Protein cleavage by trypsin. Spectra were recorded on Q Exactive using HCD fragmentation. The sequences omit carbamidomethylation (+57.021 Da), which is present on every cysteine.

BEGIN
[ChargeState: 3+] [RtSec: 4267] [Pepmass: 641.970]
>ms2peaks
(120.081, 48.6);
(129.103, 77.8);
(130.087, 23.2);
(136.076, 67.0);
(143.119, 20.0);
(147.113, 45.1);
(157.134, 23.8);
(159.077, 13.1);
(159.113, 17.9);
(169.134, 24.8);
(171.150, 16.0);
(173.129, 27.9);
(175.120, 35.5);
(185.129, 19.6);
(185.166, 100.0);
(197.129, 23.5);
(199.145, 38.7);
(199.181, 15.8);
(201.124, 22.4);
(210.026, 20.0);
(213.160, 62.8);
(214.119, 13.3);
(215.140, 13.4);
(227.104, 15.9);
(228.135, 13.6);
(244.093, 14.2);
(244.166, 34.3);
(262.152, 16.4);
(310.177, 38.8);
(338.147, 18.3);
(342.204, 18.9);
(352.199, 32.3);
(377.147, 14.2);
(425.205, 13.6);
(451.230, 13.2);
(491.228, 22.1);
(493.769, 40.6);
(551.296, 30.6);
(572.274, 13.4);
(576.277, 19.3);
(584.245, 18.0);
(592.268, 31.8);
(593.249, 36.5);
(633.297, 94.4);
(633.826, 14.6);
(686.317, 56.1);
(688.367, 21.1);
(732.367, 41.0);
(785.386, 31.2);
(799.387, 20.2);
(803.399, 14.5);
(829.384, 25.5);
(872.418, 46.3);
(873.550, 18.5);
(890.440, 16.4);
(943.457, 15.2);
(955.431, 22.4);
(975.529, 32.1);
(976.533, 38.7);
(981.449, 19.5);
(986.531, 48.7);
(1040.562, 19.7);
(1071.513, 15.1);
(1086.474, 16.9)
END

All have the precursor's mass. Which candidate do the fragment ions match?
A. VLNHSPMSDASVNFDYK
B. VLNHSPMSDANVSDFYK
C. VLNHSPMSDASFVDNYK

A: VLNHSPMSDASVNFDYK. Compare the matched b and y ions: 12 for A, 10 for B and 9 for C.

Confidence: firm, 99%
Peak assignments:
a2	185.166
y1-H2O	129.103
immonium Y	136.076
b2	213.160
y5	686.317
immonium F	120.081
y7	872.418
y1	147.113
y2	310.177
y6	785.386
b5	551.296
y1-NH3	130.087
b9^2+	491.228
b9	981.449
y8	943.457
int. NFD	377.147
y3	425.205
y4	572.274